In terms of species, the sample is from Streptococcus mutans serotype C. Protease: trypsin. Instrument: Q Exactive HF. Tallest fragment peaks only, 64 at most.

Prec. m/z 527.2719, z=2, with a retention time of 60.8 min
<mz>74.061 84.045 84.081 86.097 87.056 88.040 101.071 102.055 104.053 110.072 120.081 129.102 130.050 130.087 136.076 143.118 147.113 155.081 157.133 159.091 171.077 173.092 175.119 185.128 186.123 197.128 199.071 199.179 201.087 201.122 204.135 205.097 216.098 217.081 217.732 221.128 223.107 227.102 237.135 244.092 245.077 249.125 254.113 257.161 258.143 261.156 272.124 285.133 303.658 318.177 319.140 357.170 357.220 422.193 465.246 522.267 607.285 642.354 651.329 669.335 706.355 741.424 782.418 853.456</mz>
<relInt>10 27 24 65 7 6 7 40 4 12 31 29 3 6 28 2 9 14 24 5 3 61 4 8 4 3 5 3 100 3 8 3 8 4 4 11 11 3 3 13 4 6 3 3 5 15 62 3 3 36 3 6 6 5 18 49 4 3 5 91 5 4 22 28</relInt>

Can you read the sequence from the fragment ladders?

For precursor m/z 527.2719 and charge 2+: neutral mass 1052.529 Da.

y-ion series, C-terminus onward, starting at 19.018 (water plus a proton):
y1 147.113: +128.095 = K
y2 204.135: +57.022 = G
y3 261.156: +57.021 = G
y4 318.177: +57.021 = G
y5 465.246: +147.069 = F
y6 522.267: +57.021 = G
y7 669.335: +147.068 = F
y8 782.418: +113.083 = L/I
y9 853.456: +71.038 = A
Whole peptide (MH+) minus the last y ion: 200.08 = a gap that could be A + E

b ions, from the N-terminus, starting at a proton (1.007):
b2 201.087: +200.080 = a gap that could be A + E
b3 272.124: +71.037 = A

Putting the steps together: <gap 200.080>ALFGFGGGK. This is not a full sequence. Leu and Ile weigh the same, so both are written L.

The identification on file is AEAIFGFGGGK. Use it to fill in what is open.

Gap 200.080 -> AE (200.080)
Total: 1052.529 Da calculated, 1052.529 Da from the precursor.

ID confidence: 99%
Matched peaks:
b2: 201.09
y7: 669.34
imm L/I: 86.10
b3: 272.12
a2: 173.09
y6: 522.27
imm E: 102.06
y4: 318.18
imm F: 120.08
y1-H2O: 129.10
y9: 853.46
imm E-H2O: 84.05
AI-CO internal: 157.13
imm K-NH3: 84.08
y8: 782.42
y5: 465.25
y3: 261.16
y1: 147.11
y2: 204.14
AI internal: 185.13
y1-NH3: 130.09
y2-H2O: 186.12
GFGG internal: 319.14
FG internal: 205.10
b3-H2O: 254.11